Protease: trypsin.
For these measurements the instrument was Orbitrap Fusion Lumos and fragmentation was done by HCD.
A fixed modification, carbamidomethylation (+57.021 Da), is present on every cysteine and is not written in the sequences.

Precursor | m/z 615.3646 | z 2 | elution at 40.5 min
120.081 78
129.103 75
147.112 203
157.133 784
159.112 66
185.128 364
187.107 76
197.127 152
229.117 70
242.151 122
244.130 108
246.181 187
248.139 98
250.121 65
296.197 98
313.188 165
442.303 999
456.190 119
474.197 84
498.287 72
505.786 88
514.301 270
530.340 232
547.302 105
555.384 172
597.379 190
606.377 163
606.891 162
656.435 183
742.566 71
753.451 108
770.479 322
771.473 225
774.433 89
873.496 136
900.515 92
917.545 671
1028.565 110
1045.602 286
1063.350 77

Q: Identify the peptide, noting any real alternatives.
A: ALQFNTLPVVK
Match probability: 0.99

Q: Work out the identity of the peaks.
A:
- imm F, 120.08
- y1-18, 129.10
- y1, 147.11
- a2, 157.13
- b2, 185.13
- int PV, 197.13
- int LQ, 242.15
- y2, 246.18
- int PVV, 296.20
- b3, 313.19
- y4, 442.30
- y9-18^2, 514.30
- y5, 555.38
- y6, 656.44
- y7-17, 753.45
- y7, 770.48
- y8-17, 900.52
- y8, 917.55
- y9, 1045.60

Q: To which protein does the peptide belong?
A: 110 kDa U5 small nuclear ribonucleoprotein component CLO (CLO, Q9LNC5), residues 593 to 603 (other genes whose proteins hold it: 5).